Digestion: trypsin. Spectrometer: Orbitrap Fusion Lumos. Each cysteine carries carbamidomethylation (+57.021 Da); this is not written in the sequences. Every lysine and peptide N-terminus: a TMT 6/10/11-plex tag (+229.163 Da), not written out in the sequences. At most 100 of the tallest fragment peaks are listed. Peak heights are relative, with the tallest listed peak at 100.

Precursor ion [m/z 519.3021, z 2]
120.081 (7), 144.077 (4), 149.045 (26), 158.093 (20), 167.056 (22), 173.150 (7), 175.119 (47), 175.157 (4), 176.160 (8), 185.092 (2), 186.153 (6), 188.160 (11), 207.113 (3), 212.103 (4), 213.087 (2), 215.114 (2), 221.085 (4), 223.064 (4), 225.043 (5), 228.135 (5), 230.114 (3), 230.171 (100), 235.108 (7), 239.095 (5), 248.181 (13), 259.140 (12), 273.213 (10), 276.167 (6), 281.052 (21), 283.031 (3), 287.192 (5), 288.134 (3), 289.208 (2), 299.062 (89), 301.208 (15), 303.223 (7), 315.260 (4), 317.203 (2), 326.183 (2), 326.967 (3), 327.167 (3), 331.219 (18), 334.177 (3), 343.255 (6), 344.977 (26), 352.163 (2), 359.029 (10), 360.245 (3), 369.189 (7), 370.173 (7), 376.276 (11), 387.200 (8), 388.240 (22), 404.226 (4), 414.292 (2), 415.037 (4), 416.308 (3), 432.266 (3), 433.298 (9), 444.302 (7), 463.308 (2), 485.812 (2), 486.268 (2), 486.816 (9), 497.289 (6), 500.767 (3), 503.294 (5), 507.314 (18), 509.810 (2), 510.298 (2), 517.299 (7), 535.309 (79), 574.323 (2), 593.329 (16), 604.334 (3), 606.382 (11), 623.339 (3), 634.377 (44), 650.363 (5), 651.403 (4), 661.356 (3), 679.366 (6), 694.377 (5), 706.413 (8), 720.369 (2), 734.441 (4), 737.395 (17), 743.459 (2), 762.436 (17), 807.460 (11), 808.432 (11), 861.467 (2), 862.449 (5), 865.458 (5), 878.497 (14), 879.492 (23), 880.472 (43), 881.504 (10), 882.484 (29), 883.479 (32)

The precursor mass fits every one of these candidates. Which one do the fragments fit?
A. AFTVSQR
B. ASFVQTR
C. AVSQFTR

Candidate B: ASFVQTR. b and y ions matched in the spectrum: 3 for A, 11 for B and 5 for C.

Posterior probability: 99%
Peaks accounted for: 120.081 -> Imm-F | 158.093 -> y1-NH3 | 175.119 -> y1 | 230.171 -> tag ion | 259.140 -> y2-NH3 | 273.213 -> a1 | 276.167 -> y2 | 301.208 -> b1 | 334.177 -> internal SFV | 360.245 -> a2 | 387.200 -> y3-NH3 | 388.240 -> b2 | 404.226 -> y3 | 486.268 -> y4-NH3 | 503.294 -> y4 | 507.314 -> a3 | 510.298 -> p-H2O++ | 517.299 -> b3-H2O | 535.309 -> b3 | 606.382 -> a4 | 634.377 -> b4 | 650.363 -> y5 | 720.369 -> y6-NH3 | 734.441 -> a5 | 737.395 -> y6 | 762.436 -> b5